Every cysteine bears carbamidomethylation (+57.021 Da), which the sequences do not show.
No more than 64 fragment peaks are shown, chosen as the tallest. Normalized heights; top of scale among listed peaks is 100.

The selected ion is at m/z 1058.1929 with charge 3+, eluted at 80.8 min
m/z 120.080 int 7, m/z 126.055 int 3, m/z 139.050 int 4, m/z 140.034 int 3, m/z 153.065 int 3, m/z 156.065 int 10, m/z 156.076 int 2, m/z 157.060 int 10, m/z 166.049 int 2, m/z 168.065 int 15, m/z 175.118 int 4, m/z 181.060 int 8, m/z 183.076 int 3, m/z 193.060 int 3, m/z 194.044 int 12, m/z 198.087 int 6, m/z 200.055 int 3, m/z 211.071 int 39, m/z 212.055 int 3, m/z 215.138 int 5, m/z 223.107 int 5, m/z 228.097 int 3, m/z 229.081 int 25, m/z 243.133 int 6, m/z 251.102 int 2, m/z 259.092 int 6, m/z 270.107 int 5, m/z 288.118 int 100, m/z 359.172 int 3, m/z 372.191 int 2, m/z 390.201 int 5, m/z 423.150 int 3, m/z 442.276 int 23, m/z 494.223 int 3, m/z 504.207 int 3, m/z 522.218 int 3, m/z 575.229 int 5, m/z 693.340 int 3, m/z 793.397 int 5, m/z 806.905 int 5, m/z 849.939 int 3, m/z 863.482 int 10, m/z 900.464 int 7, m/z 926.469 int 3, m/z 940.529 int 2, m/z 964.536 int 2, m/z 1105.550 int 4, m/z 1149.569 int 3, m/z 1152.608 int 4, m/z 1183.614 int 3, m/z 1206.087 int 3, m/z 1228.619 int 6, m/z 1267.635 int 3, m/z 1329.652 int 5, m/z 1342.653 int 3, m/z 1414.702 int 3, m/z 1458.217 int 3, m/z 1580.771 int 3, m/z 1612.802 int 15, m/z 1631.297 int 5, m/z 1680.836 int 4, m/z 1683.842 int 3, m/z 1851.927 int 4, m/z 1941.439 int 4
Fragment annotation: imm(F) (120.080), y1 (175.118), a2 (215.138), b2 (243.133), int(PFN) (359.172), b3-H2O (372.191), b3 (390.201), y15++ (806.905), y8 (863.482), y18++ (926.469), y9 (964.536), y21++ (1105.550), y11 (1152.608), y23++ (1206.087), y12 (1267.635), y26++ (1342.653), y13 (1414.702), y15 (1612.802), y16 (1683.842), y18 (1851.927)
Peptide call: ELFVTTANSPFNPAAPTFDSTTPANAHVVR
Reliability: 90%
Alternatives: none close
Modified residues: none | Formula: C142H214N38O45 | Monoisotopic mass: 3171.5625 Da | Cleavages seen: 14 of 29 | Protein: Uncharacterized protein (NVIE_016740, A0A060HS03) | Residues: 111-140 | Measured neutral mass: 3171.557 Da

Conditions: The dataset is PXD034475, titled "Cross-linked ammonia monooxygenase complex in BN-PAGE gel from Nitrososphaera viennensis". Sample origin: Nitrososphaera viennensis EN76. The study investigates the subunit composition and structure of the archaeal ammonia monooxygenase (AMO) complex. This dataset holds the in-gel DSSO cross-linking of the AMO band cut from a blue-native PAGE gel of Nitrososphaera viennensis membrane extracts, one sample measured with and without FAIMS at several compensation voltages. Recorded for this sample: strain: EN76; material: membrane protein complex (ammonia monooxygenase band); treatment: DSSO cross-linking; medium: freshwater medium with ammonium chloride and pyruvate, continuous culture; extract: DDM membrane extract, BN-PAGE band 7. Enzymatic digestion was performed using trypsin. Instrument = Q Exactive HF; fragmentation = HCD.